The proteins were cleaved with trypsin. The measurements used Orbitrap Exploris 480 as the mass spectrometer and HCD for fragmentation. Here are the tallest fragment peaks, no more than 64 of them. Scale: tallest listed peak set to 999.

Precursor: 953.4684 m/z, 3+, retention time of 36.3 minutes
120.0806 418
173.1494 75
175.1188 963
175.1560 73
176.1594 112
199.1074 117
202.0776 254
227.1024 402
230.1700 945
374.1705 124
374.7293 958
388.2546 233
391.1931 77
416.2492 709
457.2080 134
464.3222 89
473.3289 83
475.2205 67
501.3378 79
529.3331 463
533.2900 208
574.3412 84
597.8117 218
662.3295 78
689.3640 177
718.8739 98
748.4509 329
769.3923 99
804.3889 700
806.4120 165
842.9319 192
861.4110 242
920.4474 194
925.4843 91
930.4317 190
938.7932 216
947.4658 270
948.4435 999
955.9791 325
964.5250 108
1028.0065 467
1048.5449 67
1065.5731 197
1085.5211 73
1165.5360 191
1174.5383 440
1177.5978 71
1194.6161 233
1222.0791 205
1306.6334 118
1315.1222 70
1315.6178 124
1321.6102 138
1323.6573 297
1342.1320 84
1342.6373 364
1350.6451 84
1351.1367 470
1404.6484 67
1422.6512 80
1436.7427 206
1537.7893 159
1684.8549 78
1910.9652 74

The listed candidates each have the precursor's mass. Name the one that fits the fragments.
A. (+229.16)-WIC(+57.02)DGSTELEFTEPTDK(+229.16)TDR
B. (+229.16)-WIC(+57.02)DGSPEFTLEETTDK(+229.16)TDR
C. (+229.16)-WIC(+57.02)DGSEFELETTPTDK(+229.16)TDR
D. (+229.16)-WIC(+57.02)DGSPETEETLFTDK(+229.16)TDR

B, that is, (+229.16)-WIC(+57.02)DGSPEFTLEETTDK(+229.16)TDR. Count of matched b and y ions: 18 for A, 33 for B, 18 for C and 22 for D.

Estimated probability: 0.99
Fragment ions: 948.4435 (b6+), 175.1188 (y1+), 374.7293 (y4++), 230.1700 (whole tag), 416.2492 (b1+), 804.3889 (b4+), 1028.0065 (y16++), 529.3331 (b2+), 1174.5383 (b8+), 120.0806 (immonium F), 227.1024 (PE internal), 1342.6373 (b19++), 748.4509 (y4+), 955.9791 (y14++), 1323.6573 (y9+), 947.4658 (p-H2O+++), 861.4110 (b5+), 388.2546 (a1+), 1194.6161 (y8+), 597.8117 (y8++), 533.2900 (y7++), 1436.7427 (y10+), 1222.0791 (y19++), 1065.5731 (y7+), 920.4474 (a6+), 842.9319 (y12++), 1165.5360 (y18++), 930.4317 (b6-H2O+), 689.3640 (b3+), 1537.7893 (y11+), 1321.6102 (b9+), 374.1705 (y3-NH3+), 1306.6334 (y9-NH3+), 199.1074 (PE-CO internal), 964.5250 (y6+), 769.3923 (y11++), 718.8739 (y10++), 574.3412 (TDK(+229.16) internal), 1422.6512 (b10+), 501.3378 (a2+), 662.3295 (y9++), 1684.8549 (y12+), 391.1931 (y3+), 1910.9652 (y14+), 1085.5211 (y17++), 1177.5978 (y8-NH3+), 1404.6484 (b10-H2O+), 1048.5449 (y7-NH3+), 475.2205 (PEFT internal)